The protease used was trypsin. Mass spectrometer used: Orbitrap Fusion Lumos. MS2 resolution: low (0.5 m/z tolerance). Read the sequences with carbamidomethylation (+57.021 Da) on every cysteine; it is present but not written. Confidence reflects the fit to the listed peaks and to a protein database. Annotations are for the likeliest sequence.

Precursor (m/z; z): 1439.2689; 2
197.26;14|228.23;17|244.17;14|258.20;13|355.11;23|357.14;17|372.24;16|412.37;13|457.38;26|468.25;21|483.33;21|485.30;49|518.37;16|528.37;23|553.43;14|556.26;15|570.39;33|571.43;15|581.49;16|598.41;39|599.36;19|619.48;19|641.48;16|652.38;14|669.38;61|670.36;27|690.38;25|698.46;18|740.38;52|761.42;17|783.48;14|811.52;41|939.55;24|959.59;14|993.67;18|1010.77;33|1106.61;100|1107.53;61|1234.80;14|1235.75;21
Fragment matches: y4 at 518.37 | y5 +T at 619.48 | y6 +A at 690.38 | y7 +A at 761.42 | y10 +PFT at 1106.61 | y11 +K at 1234.80 | b2 +KE at 258.20 | b3 +N at 372.24 | b4 +I at 485.30 | b5 +I at 598.41 | b6 +A at 669.38 | b7 +A at 740.38 | b8 +A at 811.52 | b9 +Q at 939.55 | b10 +A at 1010.77 | b3-NH3 at 355.11 | b4-NH3 at 468.25 | b5-NH3 at 581.49 | b6-NH3 at 652.38 | b10-NH3 at 993.67 | a4 at 457.38 | a5 at 570.39 | a6 at 641.48 | a8 at 783.48 | b5+i at 599.36 | b6+i at 670.36 | y10+i at 1107.53
Rank 1: KENIIAAAQAGASGYVVKPFTAATLEEK 0.99
Modified residues: none; Formula: C129H209N33O41; Theoretical neutral mass: 2876.5284 Da; Precursor mass error: -1.8 ppm; Backbone bonds with an ion: 15 of 27; Precursor neutral mass: 2876.523 Da